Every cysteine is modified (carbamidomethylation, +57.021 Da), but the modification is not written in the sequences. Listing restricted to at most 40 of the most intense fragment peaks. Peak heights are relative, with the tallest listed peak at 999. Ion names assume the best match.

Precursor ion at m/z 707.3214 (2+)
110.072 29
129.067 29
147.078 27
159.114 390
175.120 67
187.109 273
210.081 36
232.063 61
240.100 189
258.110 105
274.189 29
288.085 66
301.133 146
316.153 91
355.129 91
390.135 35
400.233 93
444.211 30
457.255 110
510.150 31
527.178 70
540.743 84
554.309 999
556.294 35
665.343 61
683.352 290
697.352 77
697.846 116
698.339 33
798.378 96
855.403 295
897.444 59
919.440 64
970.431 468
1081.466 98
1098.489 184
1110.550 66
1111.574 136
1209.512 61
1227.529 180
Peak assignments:
159.114 a2
175.120 y1
187.109 b2
240.100 internal EQ-H2O
258.110 internal EQ
288.085 internal DGD
316.153 b3
400.233 y3
444.211 b4
457.255 y4
540.743 y10-H2O^2
554.309 y5
665.343 y6-H2O
683.352 y6
798.378 y7
855.403 y8
970.431 y9
1081.466 y10-NH3
1098.489 y10
1209.512 y11-H2O
1227.529 y11
Proposed peptide: SVEQDGDEPGPQR (99%)
Chemical formula: C56H88N18O25
Explained intensity: 78%
Backbone bonds with an ion: 10 of 12
Species: Homo sapiens
Neutral mass: 1412.628 Da

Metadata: Sample species: Homo sapiens. The fragmentation method was HCD.